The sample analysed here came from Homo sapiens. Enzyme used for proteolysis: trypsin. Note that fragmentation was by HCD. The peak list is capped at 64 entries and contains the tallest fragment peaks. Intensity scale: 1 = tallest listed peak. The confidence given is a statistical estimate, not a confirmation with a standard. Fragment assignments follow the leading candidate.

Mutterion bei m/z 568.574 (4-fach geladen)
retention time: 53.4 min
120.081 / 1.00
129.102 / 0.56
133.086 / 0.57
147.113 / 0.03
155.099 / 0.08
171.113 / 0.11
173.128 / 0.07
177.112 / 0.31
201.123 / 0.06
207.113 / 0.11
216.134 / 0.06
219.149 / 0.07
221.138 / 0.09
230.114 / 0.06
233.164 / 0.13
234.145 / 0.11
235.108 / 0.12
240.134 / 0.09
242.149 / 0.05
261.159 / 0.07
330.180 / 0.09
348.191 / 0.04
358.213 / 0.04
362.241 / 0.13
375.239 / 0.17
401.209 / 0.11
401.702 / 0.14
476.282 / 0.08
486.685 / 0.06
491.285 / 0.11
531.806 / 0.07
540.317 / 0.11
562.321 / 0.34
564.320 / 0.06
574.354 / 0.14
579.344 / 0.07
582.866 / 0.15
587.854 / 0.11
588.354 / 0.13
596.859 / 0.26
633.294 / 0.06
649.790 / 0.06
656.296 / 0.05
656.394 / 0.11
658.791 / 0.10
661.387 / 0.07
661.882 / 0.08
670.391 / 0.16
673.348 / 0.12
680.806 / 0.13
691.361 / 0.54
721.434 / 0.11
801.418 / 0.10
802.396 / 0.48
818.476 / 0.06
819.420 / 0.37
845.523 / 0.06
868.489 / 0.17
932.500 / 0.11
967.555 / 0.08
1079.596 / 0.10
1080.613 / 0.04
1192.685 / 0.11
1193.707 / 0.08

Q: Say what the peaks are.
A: y1 = 147.11; y2 = 234.15; y3 = 362.24; y4 = 491.29; y5 = 562.32; y6 = 691.36; y7 = 819.42; y8 = 932.50; b3 = 375.24; b7 = 845.52; b9++ = 540.32; b10++ = 596.86; b11++ = 670.39; y1-H2O = 129.10; y2-H2O = 216.13; y6-H2O = 673.35; y7-H2O = 801.42; y7-NH3 = 802.40; y7-H2O++ = 401.21; y7-NH3++ = 401.70; b3-NH3 = 358.21; b9-NH3++ = 531.81; b10-H2O++ = 587.85; b11-H2O++ = 661.39; b11-NH3++ = 661.88; precursor-NH3++++ = 564.32; int(SL-CO) = 173.13; int(SL) = 201.12; int(FS-CO) = 207.11; int(TQ) = 230.11; int(LF-CO) = 233.16; int(FS) = 235.11; int(QL) = 242.15; int(LF) = 261.16; int(LFS-H2O) = 330.18; int(LFS) = 348.19; immonium F = 120.08; b10-H2O++ isotope = 588.35

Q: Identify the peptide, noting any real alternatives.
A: KFVKTQLFSLFIQEAEKSK
Confidence: 99%

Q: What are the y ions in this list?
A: y1, y2, y3, y4, y5, y6, y7 and y8.

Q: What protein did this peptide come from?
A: DENN domain-containing protein 2D (DENND2D, Q9H6A0), residues 424 to 442.

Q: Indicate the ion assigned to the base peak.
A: The ion immonium F accounts for m/z 120.081: the immonium ion of phenylalanine.